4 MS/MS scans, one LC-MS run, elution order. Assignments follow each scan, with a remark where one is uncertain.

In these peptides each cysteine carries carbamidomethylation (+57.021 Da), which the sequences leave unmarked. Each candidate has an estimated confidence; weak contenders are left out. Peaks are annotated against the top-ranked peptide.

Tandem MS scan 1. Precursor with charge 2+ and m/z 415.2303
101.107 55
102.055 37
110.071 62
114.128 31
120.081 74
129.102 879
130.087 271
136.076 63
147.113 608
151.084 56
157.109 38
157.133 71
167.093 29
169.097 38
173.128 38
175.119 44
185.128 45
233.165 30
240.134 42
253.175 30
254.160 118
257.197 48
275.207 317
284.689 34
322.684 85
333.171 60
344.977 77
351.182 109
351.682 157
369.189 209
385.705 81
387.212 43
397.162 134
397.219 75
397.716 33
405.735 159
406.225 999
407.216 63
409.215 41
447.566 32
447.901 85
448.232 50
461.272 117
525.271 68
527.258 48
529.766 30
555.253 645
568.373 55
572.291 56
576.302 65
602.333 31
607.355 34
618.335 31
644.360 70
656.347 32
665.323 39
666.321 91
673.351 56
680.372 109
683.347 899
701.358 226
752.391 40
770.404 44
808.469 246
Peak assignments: 101.107 = imm. K, 102.055 = imm. E, 129.102 = y(1)-H2O, 130.087 = y(1)-NH3, 147.113 = y(1), 254.160 = b(2), 257.197 = y(2)-H2O, 275.207 = y(2), 333.171 = b(6)-H2O^2, 369.189 = b(3), 406.225 = p-H2O^2, 461.272 = y(4), 527.258 = a(5), 555.253 = b(5), 576.302 = y(5), 666.321 = b(6)-NH3, 673.351 = y(6), 683.347 = b(6)
Best hit: RPDGEKK, probability 0.95

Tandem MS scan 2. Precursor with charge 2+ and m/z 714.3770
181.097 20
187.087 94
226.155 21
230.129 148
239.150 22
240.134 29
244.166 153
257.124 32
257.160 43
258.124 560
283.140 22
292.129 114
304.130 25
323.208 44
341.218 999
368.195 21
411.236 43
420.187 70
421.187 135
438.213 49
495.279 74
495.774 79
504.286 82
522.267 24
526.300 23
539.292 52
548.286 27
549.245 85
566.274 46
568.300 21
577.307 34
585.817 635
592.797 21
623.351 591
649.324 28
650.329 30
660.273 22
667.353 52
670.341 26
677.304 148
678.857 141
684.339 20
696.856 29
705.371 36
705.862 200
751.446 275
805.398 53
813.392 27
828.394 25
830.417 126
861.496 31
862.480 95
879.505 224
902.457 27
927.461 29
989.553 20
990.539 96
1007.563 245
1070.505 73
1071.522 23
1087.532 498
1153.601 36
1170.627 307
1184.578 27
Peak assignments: 226.155 = y(2)-H2O, 230.129 = a(2), 244.166 = y(2), 257.124 = internal QQ, 257.160 = internal QK, 258.124 = b(2), 283.140 = internal PGQ, 292.129 = internal YQ, 323.208 = y(3)-H2O, 341.218 = y(3), 411.236 = internal QKPG, 420.187 = internal YQQ, 421.187 = b(3), 495.774 = y(9)-NH3^2, 504.286 = y(9)^2, 526.300 = y(5), 548.286 = internal YQQK, 549.245 = b(4), 577.307 = y(10)-NH3^2, 585.817 = y(10)^2, 592.797 = b(10)^2, 623.351 = y(6), 660.273 = b(5)-NH3, 670.341 = y(11)-NH3^2, 677.304 = b(5), 678.857 = y(11)^2, 705.371 = p-H2O^2, 705.862 = p-NH3^2, 751.446 = y(7), 805.398 = b(6), 862.480 = y(8)-NH3, 879.505 = y(8), 902.457 = b(7), 990.539 = y(9)-NH3, 1007.563 = y(9), 1070.505 = b(9)-NH3, 1087.532 = b(9), 1153.601 = y(10)-NH3, 1170.627 = y(10), 1184.578 = b(10)
Best hit: AWYQQKPGQPPK, probability 0.99

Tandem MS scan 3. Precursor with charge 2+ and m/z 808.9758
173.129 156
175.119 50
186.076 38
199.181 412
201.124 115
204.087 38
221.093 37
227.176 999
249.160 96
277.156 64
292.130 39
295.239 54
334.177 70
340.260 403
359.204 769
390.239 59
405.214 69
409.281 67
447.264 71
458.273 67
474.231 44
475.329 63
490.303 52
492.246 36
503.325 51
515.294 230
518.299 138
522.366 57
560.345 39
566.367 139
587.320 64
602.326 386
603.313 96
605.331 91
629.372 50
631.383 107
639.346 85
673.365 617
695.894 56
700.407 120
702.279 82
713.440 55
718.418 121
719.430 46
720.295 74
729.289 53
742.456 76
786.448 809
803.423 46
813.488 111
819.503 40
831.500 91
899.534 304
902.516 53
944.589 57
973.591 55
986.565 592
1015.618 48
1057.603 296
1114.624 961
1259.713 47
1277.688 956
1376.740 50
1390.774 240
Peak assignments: 175.119 = y(1), 199.181 = a(2), 227.176 = b(2), 249.160 = internal IY-CO, 277.156 = internal IY, 340.260 = b(3), 359.204 = y(3), 390.239 = internal LIY, 458.273 = y(4), 475.329 = a(4), 503.325 = b(4), 515.294 = y(5), 602.326 = y(6), 639.346 = y(13)^2, 673.365 = y(7), 695.894 = y(14)^2, 786.448 = y(8), 813.488 = b(8)-H2O, 831.500 = b(8), 944.589 = b(9), 1015.618 = b(10), 1114.624 = y(12), 1277.688 = y(13), 1390.774 = y(14)
Best hit: LLIYAASVLASGVPSR, probability 0.75; alternatively something unlisted, probability 0.25

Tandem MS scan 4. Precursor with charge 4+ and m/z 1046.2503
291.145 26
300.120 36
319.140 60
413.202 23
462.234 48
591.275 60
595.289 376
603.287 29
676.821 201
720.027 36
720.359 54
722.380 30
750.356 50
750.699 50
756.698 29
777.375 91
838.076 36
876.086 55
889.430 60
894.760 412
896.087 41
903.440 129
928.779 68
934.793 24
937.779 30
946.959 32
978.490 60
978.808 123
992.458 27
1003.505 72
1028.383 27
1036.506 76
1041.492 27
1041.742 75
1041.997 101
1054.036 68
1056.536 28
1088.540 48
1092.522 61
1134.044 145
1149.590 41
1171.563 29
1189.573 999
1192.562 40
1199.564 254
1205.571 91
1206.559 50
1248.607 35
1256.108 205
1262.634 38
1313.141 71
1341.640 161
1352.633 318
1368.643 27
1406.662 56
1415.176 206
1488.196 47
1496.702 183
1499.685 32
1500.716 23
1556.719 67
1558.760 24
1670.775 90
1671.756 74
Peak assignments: 300.120 = internal PSD, 319.140 = internal NGF, 413.202 = internal PSDI, 462.234 = y(3), 591.275 = y(4), 595.289 = y(10)^2, 676.821 = y(11)^2, 722.380 = internal PPREEL, 750.356 = y(12)^2, 777.375 = y(6), 894.760 = b(24)^3, 903.440 = b(16)^2, 946.959 = b(17)^2, 1003.505 = b(18)^2, 1041.492 = p-H2O^4, 1041.742 = p-NH3^4, 1041.997 = p-NH3^4 iso1, 1054.036 = b(19)^2, 1092.522 = y(9), 1134.044 = b(20)^2, 1171.563 = y(10)-H2O, 1189.573 = y(10), 1199.564 = b(21)^2, 1256.108 = b(22)^2, 1313.141 = b(23)^2, 1341.640 = b(24)^2, 1352.633 = y(11), 1406.662 = b(25)-NH3^2, 1415.176 = b(25)^2, 1488.196 = b(26)-NH3^2, 1496.702 = b(26)^2, 1499.685 = y(12), 1556.719 = y(13), 1670.775 = y(14)
Best hit: VYTM(+15.99)GPPREELSSRSVSLTCMINGFYPSDISVEWEK isolated at M+1, probability 0.65; alternatively VYTMGP(+15.99)PREELSSRSVSLTCMINGFYPSDISVEWEK isolated at M+1, probability 0.10; alternatively VYTMGPP(+15.99)REELSSRSVSLTCMINGFYPSDISVEWEK isolated at M+1, probability 0.10

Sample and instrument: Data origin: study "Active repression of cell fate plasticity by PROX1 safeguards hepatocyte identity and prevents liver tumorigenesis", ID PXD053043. The sample was sourced from Mus musculus. The peptides result from digestion with trypsin. Measured on Orbitrap Exploris 480 (HCD).